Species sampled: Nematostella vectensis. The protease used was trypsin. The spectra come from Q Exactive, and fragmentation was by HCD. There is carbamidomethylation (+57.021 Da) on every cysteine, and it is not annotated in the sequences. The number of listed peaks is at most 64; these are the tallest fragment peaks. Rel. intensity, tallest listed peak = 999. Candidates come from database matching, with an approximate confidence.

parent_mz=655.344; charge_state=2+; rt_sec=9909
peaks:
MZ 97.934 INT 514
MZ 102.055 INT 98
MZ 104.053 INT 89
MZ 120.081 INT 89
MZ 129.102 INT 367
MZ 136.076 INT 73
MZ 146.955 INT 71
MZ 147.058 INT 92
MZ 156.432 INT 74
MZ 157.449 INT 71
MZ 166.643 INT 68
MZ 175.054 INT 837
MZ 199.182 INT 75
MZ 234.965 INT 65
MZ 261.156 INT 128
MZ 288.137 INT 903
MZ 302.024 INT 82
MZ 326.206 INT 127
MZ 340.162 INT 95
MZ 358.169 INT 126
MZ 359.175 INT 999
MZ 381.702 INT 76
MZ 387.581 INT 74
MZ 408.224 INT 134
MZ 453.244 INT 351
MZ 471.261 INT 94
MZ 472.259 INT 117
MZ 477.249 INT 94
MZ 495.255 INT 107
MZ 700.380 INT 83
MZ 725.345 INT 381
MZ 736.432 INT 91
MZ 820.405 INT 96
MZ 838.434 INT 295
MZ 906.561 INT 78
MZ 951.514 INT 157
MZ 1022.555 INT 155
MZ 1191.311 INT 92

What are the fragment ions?
261.16: y3 +GGK, 408.22: y4 +F, 495.26: y5 +S, 725.35: y7 +TE, 838.43: y8 +L, 951.51: y9 +I, 1022.56: y10 +A, 175.05: b1 +[Carbamyl]-M, 288.14: b2 +I, 359.18: b3 +A, 472.26: b4 +I, 129.10: y1-H2O, 477.25: y5-H2O, 147.06: a1, 102.06: imm(E), 104.05: imm(M), 120.08: imm(F)

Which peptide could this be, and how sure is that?
- [Carbamyl]-MIAILTESFGGK [0.90]